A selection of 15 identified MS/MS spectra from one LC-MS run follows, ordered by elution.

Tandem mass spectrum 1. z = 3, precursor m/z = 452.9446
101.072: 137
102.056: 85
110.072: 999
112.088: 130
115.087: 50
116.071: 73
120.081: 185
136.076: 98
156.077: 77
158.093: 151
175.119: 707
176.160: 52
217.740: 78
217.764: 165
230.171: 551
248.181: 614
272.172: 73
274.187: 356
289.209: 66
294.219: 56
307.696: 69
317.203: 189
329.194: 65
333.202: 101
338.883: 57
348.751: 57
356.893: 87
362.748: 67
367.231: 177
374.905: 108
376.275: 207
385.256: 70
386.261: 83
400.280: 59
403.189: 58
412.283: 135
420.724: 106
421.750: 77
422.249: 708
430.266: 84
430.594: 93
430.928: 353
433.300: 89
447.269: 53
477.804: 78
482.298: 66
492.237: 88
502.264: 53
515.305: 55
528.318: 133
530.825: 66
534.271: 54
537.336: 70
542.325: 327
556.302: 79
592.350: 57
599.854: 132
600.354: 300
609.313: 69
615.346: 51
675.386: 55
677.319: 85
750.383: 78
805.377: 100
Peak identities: 110.072: imm. H | 175.119: y1 | 230.171: cleaved tag | 274.187: y2 | 542.325: b5++ | 158.093: y1-NH3 | 412.283: b3++ | 112.088: imm. R-NH3 | 102.056: imm. E | 477.804: b4++ | 362.748: b2++ | 294.219: b1++ | 534.271: y4 | 447.269: parent-NH3+++
Top hit: [TMT6plex]-K[TMT6plex]HVMEVR (confidence 99%)

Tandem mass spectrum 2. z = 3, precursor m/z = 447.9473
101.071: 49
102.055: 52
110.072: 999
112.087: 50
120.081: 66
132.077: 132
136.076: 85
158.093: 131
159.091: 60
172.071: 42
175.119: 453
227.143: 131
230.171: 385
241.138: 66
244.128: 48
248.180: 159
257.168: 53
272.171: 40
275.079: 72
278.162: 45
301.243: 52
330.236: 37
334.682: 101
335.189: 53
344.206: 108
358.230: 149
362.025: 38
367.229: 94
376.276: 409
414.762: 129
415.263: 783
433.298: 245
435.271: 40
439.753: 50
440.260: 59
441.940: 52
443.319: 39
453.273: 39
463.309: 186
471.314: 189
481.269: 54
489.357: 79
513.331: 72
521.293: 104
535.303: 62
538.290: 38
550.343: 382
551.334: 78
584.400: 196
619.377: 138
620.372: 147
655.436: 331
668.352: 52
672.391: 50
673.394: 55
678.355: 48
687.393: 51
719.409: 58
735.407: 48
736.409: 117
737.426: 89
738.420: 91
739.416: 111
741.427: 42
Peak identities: 110.072: imm. H | 376.276: y1 | 230.171: cleaved tag | 550.343: y3 | 655.436: b4 | 584.400: b3 | 471.314: b2 | 463.309: y2 | 358.230: b1 | 344.206: y4++ | 441.940: parent-H2O+++ | 687.393: y4 | 101.071: imm. Q | 435.271: int. IIAH | 443.319: a2 | 330.236: a1
Top hit: [TMT6plex]-QIIAHSSK[TMT6plex] (confidence 99%)

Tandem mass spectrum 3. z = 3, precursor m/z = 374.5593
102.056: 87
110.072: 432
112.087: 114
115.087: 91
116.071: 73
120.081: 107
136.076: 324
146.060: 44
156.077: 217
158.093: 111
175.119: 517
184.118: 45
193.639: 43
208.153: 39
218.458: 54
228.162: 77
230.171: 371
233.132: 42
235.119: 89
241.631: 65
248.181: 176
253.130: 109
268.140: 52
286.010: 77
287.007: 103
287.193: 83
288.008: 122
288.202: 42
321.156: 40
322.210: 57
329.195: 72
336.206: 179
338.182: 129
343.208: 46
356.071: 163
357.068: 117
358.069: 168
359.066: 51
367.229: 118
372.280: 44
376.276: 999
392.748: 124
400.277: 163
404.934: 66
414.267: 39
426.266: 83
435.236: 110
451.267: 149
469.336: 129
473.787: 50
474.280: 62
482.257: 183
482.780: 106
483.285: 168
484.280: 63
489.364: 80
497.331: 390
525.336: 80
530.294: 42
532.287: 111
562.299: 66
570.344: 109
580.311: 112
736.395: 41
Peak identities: 175.119: y1 | 230.171: cleaved tag | 136.076: imm. Y | 336.206: b4++ | 451.267: y3 | 338.182: y2 | 392.748: b5++ | 112.087: imm. R-NH3 | 580.311: y4 | 158.093: y1-NH3 | 102.056: imm. E | 426.266: b2-NH3 | 525.336: b3-NH3 | 562.299: y4-H2O | 474.280: b6++ | 193.639: b1++ | 736.395: y6 | 321.156: y2-NH3
Top hit: [TMT6plex]-RGVELYR (confidence 99%)

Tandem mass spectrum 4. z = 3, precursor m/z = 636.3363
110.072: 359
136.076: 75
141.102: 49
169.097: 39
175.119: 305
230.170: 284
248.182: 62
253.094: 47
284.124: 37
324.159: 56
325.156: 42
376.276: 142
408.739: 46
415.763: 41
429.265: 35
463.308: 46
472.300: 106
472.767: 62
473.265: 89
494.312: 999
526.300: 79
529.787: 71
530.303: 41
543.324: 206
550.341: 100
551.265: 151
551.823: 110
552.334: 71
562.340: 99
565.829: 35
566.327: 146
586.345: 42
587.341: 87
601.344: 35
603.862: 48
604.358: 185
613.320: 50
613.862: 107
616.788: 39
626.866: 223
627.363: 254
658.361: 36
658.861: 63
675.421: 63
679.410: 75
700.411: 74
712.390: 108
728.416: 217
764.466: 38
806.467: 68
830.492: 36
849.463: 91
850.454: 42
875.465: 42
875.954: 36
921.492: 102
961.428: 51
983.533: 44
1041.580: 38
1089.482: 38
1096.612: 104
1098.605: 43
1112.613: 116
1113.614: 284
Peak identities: 110.072: imm. H | 230.170: cleaved tag | 551.265: b7++ | 376.276: y1 | 712.390: b4 | 921.492: y6 | 562.340: y3 | 136.076: imm. Y | 529.787: y7++ | 806.467: y5 | 675.421: y4 | 613.320: b3 | 616.788: b8++
Top hit: [TMT6plex]-GYYVHHDMLGEK[TMT6plex] (confidence 99%)

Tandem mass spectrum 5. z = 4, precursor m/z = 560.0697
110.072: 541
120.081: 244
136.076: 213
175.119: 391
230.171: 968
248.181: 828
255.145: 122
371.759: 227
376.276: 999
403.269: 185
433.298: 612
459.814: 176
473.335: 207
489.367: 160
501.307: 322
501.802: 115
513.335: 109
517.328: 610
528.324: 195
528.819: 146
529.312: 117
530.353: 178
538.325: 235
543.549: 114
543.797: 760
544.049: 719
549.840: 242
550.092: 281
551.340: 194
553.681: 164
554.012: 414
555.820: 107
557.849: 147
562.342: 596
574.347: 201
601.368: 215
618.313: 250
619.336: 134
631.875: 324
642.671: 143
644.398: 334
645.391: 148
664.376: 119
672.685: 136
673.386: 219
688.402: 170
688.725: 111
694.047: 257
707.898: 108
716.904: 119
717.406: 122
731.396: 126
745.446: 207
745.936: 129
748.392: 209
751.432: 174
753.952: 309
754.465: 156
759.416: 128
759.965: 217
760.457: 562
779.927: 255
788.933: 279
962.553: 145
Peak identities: 376.276: y1 | 230.171: cleaved tag | 433.298: y2 | 562.342: y3 | 501.307: b5++ | 788.933: b12++ | 779.927: b12-H2O++ | 673.386: b9++ | 601.368: b7++ | 557.849: b6++ | 717.406: b10++ 13C | 716.904: b10++ | 707.898: b10-H2O++ | 555.820: parent-NH3++++
Top hit: [TMT6plex]-K[TMT6plex]ADIDLSSGSSGVEGK[TMT6plex] (confidence 99%)

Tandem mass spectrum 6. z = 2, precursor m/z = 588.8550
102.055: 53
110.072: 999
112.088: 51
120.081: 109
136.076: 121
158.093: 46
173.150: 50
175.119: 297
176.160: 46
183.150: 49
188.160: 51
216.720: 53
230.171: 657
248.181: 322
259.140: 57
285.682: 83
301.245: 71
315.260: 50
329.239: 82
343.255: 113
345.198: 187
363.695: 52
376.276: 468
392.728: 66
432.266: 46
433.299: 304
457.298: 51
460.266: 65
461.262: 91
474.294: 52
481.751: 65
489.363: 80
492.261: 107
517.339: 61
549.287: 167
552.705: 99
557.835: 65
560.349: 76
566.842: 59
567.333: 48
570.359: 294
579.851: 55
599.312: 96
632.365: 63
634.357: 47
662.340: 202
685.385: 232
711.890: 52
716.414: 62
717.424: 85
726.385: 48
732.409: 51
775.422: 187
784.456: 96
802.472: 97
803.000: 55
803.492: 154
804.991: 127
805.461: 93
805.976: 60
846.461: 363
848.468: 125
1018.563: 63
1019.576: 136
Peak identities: 230.171: cleaved tag | 175.119: y1 | 848.468: y8 | 802.472: b6 | 784.456: b6-H2O | 717.424: y7 | 329.239: b1 | 301.245: a1 | 632.365: b4 | 259.140: y2-NH3 | 579.851: parent-H2O++ | 112.088: imm. R-NH3 | 158.093: y1-NH3
Top hit: [TMT6plex]-VMATIGVTR (confidence 90%)

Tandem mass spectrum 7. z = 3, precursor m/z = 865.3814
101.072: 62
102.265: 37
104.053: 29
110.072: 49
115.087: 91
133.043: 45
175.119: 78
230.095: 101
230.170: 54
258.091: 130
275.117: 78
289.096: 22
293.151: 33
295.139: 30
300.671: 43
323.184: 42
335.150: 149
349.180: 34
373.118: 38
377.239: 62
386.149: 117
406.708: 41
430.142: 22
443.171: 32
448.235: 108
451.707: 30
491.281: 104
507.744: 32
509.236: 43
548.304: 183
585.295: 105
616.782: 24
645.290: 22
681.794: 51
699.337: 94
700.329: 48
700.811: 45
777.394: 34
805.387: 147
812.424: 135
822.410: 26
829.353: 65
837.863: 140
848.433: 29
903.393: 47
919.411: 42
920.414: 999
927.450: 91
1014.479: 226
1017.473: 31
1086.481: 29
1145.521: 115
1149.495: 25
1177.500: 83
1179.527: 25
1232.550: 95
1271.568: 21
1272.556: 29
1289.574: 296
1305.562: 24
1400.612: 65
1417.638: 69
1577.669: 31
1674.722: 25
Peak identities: 920.414: b6 | 1289.574: y11 | 1014.479: y8 | 548.304: b3 | 335.150: y2 | 805.387: b5 | 837.863: y14++ | 812.424: y6 | 258.091: int. PC[Carbamidomethyl] | 386.149: int. PC[Carbamidomethyl]Q | 1145.521: y9 | 448.235: y3 | 585.295: y4 | 491.281: b2 | 230.095: int. PC[Carbamidomethyl]-CO | 1232.550: y10 | 699.337: y5 | 927.450: y7 | 1177.500: b8 | 175.119: y1 | 1417.638: y12 | 1400.612: y12-NH3 | 829.353: y14-NH3++ | 101.072: imm. Q | 377.239: b1 | 230.170: cleaved tag | 110.072: imm. H | 903.393: b6-NH3 | 700.811: y12-NH3++ | 133.043: imm. C(cam) | 373.118: int. PC[Carbamidomethyl]D | 777.394: a5 | 293.151: y4++ | 507.744: y8++ | 443.171: int. PC[Carbamidomethyl]QG | 1577.669: y13 | 1017.473: b7 | 104.053: imm. M | 1272.556: y11-NH3 | 1674.722: y14 | 1305.562: b9 | 616.782: y10++ | 289.096: int. C[Carbamidomethyl]Q | 645.290: y11++ | 430.142: int. GPC[Carbamidomethyl]D | 1271.568: y11-H2O
Top hit: [TMT6plex]-FNGPC[Carbamidomethyl]DPC[Carbamidomethyl]QGSMSDLNHIC[Carbamidomethyl]R (confidence 99%)

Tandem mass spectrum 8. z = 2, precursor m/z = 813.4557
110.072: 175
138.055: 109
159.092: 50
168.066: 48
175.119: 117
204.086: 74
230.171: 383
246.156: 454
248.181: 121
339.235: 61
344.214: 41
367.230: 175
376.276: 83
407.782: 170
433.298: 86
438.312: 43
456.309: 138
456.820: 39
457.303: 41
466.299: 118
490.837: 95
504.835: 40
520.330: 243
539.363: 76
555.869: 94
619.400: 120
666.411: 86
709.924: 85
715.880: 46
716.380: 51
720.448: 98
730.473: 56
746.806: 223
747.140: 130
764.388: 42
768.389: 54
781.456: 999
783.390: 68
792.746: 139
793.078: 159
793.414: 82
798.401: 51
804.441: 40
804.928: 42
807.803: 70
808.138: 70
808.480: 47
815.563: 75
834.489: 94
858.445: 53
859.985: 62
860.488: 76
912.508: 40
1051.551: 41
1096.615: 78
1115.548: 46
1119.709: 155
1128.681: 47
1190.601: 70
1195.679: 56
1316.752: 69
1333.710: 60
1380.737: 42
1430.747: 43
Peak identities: 781.456: parent-CH4SO++ | 246.156: y2 | 230.171: cleaved tag | 367.230: b1 | 110.072: imm. H | 466.299: b2 | 175.119: y1 | 1096.615: y12-CH4SO | 1316.752: b12-CH4SO | 339.235: a1 | 1195.679: y13-CH4SO
Top hit: [TMT6plex]-HVGM[Oxidation]AVAGLLADAR (confidence 90%)

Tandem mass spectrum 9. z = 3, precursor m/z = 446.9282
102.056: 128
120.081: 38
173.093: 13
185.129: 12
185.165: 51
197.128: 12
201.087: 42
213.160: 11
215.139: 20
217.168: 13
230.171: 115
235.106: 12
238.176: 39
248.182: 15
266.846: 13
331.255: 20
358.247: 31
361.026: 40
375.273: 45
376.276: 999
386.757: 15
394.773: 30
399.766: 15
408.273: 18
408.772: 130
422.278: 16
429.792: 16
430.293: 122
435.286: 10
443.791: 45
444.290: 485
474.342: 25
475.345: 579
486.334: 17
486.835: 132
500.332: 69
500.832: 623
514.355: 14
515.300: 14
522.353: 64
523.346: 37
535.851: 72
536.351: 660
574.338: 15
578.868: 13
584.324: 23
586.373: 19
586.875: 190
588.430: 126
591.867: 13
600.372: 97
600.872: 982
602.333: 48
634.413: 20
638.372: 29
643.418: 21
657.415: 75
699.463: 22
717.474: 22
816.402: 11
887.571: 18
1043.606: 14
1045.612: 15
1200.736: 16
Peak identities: 376.276: y1 | 430.293: a2 | 230.171: cleaved tag | 602.333: b4 | 120.081: imm. F | 523.346: y2 | 638.372: y3 | 584.324: b4-H2O | 574.338: a4 | 515.300: b3
Top hit: [TMT6plex]-LDGSVDFK[TMT6plex] (confidence 98%)

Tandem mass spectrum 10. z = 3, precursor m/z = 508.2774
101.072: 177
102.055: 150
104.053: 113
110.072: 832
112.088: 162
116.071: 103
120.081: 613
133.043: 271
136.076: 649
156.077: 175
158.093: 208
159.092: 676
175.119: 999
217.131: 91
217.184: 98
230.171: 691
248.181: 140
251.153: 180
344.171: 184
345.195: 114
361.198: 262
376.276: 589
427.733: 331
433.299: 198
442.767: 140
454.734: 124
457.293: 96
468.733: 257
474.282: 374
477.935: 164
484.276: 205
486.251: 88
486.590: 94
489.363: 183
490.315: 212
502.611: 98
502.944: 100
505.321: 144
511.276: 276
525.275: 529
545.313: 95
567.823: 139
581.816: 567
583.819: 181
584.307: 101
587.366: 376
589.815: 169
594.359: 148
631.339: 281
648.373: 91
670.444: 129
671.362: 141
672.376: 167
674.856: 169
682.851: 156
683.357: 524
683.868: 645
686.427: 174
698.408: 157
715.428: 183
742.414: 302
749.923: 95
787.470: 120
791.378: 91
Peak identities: 175.119: y1 | 230.171: cleaved tag | 159.092: imm. W | 120.081: imm. F | 581.816: b7++ | 525.275: b6++ | 587.366: y4 | 474.282: y3 | 631.339: b3-NH3 | 133.043: imm. C(cam) | 361.198: y2 | 468.733: b5++ | 158.093: y1-NH3 | 484.276: b2-NH3 | 344.171: y2-NH3 | 715.428: y5 | 251.153: b2++ | 101.072: imm. Q | 589.815: y8++ | 674.856: b8++ | 112.088: imm. R-NH3 | 345.195: b1 | 648.373: b3 | 791.378: b4-NH3
Top hit: [TMT6plex]-DRFC[Carbamidomethyl]QLLWR (confidence 99%)

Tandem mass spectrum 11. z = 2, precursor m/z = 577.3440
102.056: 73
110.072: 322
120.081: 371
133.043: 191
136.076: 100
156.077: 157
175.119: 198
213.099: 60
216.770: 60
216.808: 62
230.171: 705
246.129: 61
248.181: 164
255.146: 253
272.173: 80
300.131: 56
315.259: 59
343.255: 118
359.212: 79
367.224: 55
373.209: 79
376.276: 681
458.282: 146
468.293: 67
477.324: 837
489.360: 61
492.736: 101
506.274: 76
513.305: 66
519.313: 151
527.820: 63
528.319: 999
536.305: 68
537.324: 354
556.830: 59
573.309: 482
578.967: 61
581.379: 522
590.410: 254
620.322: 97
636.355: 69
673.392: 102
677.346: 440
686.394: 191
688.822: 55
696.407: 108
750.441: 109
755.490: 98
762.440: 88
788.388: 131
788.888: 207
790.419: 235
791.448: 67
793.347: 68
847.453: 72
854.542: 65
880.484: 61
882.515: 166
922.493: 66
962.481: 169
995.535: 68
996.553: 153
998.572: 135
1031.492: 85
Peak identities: 230.171: cleaved tag | 581.379: y5 | 573.309: b3 | 255.146: y2-NH3 | 175.119: y1 | 686.394: b4 | 882.515: b6 | 458.282: b2 | 343.255: b1 | 696.407: y6 | 272.173: y2 | 468.293: y4 | 315.259: a1
Top hit: [TMT6plex]-LDDLPVPR (confidence 99%)

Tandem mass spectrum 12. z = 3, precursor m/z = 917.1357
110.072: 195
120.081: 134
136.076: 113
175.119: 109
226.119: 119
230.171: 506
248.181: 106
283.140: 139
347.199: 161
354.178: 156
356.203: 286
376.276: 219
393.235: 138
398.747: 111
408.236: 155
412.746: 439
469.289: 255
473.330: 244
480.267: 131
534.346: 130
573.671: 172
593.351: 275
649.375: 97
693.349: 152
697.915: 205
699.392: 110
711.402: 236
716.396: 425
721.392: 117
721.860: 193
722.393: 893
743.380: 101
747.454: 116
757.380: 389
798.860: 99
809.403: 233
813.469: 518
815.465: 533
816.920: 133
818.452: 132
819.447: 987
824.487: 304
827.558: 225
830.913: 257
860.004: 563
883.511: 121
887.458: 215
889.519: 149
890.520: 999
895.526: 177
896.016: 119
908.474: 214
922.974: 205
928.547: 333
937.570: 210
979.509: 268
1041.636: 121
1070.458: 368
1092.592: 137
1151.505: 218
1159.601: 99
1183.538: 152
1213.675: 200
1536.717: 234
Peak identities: 230.171: cleaved tag | 412.746: b6++ | 1070.458: y9 | 824.487: b6 | 356.203: b5++ | 469.289: b7++ | 711.402: b5 | 1536.717: y14 | 937.570: b7 | 1213.675: b9 | 110.072: imm. H | 347.199: b5-H2O++ | 354.178: int. PANA | 1183.538: y10 | 283.140: int. PAN | 120.081: imm. F | 136.076: imm. Y | 175.119: y1
Top hit: [TMT6plex]-SHASVIIFEPANALGEC[Carbamidomethyl]SGYIER (confidence 90%)

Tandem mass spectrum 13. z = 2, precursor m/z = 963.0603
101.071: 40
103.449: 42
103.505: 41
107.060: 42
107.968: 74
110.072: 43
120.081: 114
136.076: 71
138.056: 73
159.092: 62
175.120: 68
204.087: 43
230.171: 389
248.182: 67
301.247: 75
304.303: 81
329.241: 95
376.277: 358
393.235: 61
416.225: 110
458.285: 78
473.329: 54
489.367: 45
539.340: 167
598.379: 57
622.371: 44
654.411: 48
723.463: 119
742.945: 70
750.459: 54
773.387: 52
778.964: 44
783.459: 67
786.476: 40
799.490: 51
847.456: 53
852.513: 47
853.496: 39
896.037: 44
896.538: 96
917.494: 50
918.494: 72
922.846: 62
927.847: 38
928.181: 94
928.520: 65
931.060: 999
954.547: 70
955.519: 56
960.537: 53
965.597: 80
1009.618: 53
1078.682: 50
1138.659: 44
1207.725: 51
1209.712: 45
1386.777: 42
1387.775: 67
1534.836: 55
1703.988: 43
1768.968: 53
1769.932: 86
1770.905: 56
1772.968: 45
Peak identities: 931.060: parent-CH4SO++ | 230.171: cleaved tag | 376.277: y1 | 539.340: y2 | 723.463: y4 | 896.538: b6-CH4SO | 329.241: b1 | 965.597: y6 | 458.285: b2 | 301.247: a1 | 136.076: imm. Y | 954.547: parent-NH3++ | 1387.775: b10 13C | 847.456: b5 | 1009.618: b7-CH4SO | 960.537: b6 | 1207.725: y8 | 1078.682: y7 | 654.411: b4-CH4SO | 852.513: y5 | 1138.659: b8-CH4SO | 1386.777: b10
Top hit: [TMT6plex]-VEM[Oxidation]LEIIEAIYK[TMT6plex] (confidence 99%)

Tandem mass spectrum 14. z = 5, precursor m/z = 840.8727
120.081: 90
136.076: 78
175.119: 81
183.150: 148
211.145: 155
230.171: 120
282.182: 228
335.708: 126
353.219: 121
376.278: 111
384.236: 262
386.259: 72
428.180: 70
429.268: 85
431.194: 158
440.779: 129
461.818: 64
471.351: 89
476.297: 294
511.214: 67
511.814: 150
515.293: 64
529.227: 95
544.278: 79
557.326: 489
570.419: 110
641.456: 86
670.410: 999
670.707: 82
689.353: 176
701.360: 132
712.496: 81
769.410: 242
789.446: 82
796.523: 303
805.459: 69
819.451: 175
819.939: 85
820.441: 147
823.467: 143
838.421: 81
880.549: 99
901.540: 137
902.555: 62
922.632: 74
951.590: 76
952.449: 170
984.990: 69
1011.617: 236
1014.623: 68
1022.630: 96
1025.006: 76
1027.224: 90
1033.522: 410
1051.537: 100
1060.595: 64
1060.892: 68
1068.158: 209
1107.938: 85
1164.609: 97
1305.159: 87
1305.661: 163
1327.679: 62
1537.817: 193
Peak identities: 670.410: b4 | 557.326: b3 | 1033.522: y19++ | 796.523: b11++ | 769.410: y14++ | 1011.617: b15++ | 282.182: int. PLA | 1068.158: b16++ | 1537.817: y14 | 689.353: y19+++ | 1305.661: y24++ 13C | 431.194: int. PFAD | 211.145: int. IP | 183.150: int. IP-CO | 820.441: y15++ 13C | 701.360: y7 | 353.219: int. PLAA | 230.171: cleaved tag | 570.419: int. VIK[TMT6plex] | 1051.537: y10 | 880.549: b6 | 1164.609: y11 | 1022.630: b8 | 529.227: int. PSNET | 1027.224: y26+++ | 120.081: imm. F | 471.351: int. IK[TMT6plex] | 1305.159: y24++ | 641.456: int. AVIK[TMT6plex] | 429.268: b2 | 819.939: y15++ | 838.421: y8 | 175.119: y1 | 544.278: int. PFADI | 136.076: imm. Y | 951.590: b7 | 1025.006: y19-NH3++ | 428.180: int. PSNE | 984.990: y18++ | 515.293: y5 | 1327.679: y12
Top hit: [TMT6plex]-QAQIPLAAVIK[TMT6plex]PFADIPSNETPLYLVNHGESGPVR (confidence 99%)

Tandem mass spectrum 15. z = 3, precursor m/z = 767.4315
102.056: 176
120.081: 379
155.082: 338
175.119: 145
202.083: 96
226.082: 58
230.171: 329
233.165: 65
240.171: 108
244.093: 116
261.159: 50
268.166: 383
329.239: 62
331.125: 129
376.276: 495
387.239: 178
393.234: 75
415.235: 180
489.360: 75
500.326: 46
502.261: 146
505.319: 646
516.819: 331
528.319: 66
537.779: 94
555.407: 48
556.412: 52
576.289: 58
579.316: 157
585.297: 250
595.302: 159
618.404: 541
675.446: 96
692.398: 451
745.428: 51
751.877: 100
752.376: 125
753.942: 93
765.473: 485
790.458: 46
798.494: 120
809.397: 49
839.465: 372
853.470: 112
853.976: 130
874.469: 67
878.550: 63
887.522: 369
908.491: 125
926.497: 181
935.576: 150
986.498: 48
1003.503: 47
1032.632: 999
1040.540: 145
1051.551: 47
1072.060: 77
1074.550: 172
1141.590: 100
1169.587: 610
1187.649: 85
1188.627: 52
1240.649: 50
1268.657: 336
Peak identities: 1032.632: y7 | 505.319: y2 | 1169.587: b7 | 618.404: y3 | 376.276: y1 | 765.473: y4 | 692.398: b3 | 268.166: int. PGL | 120.081: imm. F | 839.465: b4 | 155.082: int. PG | 1268.657: b8 | 516.819: y7++ | 230.171: cleaved tag | 926.497: b5 | 415.235: int. PGLF | 102.056: imm. E | 579.316: b2 | 935.576: y6 | 1040.540: b6 | 331.125: int. SNE | 908.491: b5-H2O | 244.093: int. NE | 1141.590: a7 | 202.083: int. SN | 393.234: b1 | 528.319: int. PGLFI | 233.165: int. LF-CO | 878.550: y5 | 226.082: int. NE-H2O | 261.159: int. LF
Top hit: [TMT6plex]-YWLFSNEVPGLFIEK[TMT6plex] (confidence 99%)

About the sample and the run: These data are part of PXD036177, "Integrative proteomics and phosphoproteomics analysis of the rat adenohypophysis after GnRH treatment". Organism(s): Rattus norvegicus. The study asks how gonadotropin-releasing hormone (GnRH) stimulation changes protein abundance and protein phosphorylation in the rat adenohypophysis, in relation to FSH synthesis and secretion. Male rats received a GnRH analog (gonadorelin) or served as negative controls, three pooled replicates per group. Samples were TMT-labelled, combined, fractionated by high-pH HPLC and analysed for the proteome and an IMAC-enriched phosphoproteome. Sample conditions: material: adenohypophysis; multiplexed conditions: negative control and GnRH (gonadorelin) treated. Proteolysis was carried out with trypsin. Peptides were fragmented with HCD and the spectra were recorded on Q Exactive HF.